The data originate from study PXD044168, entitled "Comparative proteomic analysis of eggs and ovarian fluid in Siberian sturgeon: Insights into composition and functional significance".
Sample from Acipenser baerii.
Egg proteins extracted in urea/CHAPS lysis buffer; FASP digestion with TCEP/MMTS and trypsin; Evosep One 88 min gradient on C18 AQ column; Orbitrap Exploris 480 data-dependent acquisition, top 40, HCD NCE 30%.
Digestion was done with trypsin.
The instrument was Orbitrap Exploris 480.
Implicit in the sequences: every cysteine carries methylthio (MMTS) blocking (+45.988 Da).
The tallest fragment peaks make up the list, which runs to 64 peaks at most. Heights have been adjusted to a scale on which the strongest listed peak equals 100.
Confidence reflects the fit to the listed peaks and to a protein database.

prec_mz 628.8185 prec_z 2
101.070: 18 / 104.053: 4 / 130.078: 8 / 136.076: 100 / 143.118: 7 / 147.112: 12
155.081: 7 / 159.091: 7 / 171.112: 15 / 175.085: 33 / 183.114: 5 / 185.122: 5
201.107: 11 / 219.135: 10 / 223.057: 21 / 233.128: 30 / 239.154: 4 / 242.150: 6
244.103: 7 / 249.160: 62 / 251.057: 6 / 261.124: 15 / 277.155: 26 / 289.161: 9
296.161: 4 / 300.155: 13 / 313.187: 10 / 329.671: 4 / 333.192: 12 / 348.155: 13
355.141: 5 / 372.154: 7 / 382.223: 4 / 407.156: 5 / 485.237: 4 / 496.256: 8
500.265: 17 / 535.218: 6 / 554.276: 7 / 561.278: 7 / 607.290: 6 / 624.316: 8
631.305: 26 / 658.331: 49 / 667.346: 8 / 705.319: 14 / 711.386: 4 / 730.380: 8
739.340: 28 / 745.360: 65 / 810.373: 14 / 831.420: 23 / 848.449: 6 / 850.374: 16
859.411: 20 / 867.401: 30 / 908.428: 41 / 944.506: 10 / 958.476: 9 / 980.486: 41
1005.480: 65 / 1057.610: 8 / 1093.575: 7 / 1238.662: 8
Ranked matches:
  YLIQDQYWK	99%
Mods: none
Formula: C61H85N13O16
Mass error: -1.0 ppm
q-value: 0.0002
Residues the ladder does not order: none
Peak labels: 101.070 (imm(Q)), 136.076 (imm(Y)), 147.112 (y1), 159.091 (imm(W)), 249.160 (a2), 277.155 (b2), 333.192 (y2), 372.154 (QDQ internal), 407.156 (DQY internal), 485.237 (IQDQ internal), 496.256 (y3), 535.218 (QDQY internal), 607.290 (y4-NH3), 624.316 (y4), 739.340 (y5), 850.374 (y6-NH3), 867.401 (y6), 980.486 (y7), 1093.575 (y8)
Looks chimeric with: VAEVLDMPPMR/2 at m/z 629.32, with 171.112 (b2), 300.155 (b3), 500.265 (y4), 631.305 (y5), 859.411 (y7)